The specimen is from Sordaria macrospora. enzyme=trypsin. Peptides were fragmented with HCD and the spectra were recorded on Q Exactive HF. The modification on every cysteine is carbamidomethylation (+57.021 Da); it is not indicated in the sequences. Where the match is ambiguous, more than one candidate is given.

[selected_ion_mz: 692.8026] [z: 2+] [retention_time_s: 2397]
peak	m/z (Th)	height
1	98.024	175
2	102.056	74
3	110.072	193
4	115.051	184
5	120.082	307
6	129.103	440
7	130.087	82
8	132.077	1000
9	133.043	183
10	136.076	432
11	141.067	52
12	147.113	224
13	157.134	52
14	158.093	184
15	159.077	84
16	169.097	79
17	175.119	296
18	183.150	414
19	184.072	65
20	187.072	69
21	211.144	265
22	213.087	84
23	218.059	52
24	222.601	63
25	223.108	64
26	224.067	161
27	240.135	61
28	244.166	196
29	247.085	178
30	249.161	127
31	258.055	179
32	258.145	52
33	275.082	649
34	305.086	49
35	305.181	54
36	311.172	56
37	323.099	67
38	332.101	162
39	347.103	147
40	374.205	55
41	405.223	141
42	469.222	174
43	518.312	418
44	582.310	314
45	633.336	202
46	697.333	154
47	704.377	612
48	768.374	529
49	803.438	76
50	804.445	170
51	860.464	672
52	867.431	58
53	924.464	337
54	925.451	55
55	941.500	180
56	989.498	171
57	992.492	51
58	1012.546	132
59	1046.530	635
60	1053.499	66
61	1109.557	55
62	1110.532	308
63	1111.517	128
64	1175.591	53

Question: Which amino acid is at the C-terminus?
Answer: Arginine, symbol R.

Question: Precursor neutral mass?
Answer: 1383.591 Da, calculated as (m/z − 1.00728) × 2.

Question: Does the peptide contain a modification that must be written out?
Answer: Yes, modified as follows: oxidation on M11.

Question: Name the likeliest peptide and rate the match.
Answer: NCGEGVADIFM(+15.99)R, 99%

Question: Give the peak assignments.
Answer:
m/z 860.464: y8-CH4SO
m/z 275.082: b2
m/z 1046.530: y10-CH4SO
m/z 704.377: y6-CH4SO
m/z 768.374: y6
m/z 518.312: y4-CH4SO
m/z 924.464: y8
m/z 582.310: y4
m/z 1110.532: y10
m/z 120.082: immonium F
m/z 175.119: y1
m/z 633.336: y5-CH4SO
m/z 158.093: y1-NH3
m/z 133.043: immonium C(cam)
m/z 258.055: b2-NH3
m/z 247.085: a2
m/z 469.222: y3
m/z 332.101: b3
m/z 697.333: y5
m/z 347.103: int(CGE)
m/z 405.223: y3-CH4SO
m/z 803.438: y7-CH4SO
m/z 102.056: immonium E
m/z 1053.499: y9
m/z 867.431: y7

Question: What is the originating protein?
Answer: Amine oxidase domain-containing protein (SMACR_02507, A0A8S8ZV60), residues 147 to 158.

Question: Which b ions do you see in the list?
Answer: b2 and b3.